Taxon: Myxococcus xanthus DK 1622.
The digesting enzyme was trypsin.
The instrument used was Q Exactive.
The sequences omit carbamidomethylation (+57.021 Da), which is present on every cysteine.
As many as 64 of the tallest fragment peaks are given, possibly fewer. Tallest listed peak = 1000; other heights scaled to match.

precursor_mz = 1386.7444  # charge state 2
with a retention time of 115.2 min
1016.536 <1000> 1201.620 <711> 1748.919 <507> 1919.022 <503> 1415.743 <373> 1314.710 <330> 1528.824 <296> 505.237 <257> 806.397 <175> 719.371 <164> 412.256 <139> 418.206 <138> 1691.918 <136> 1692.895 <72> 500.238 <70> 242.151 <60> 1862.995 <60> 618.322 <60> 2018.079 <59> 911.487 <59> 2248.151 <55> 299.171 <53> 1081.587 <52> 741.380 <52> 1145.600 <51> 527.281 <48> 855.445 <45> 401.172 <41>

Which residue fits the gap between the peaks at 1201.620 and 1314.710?
The spacing comes out at 113.090. That corresponds to leucine or isoleucine (L/I), residue mass 113.084.

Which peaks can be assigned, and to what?
418.206 y4; 505.237 y5; 618.322 y6; 719.371 y7; 806.397 y8; 1016.536 y10; 1201.620 y12; 1314.710 y13; 1415.743 y14; 1528.824 y15; 1691.918 y16; 1748.919 y17; 1919.022 y19; 2018.079 y20; 2248.151 y22; 412.256 b4; 911.487 b9; 1081.587 b11; 401.172 y4-NH3; 242.151 int LQ; 299.171 int LQG

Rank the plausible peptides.
ILQGLDDVGLGYLTLGQPLSTLSGGER
ID confidence: 99%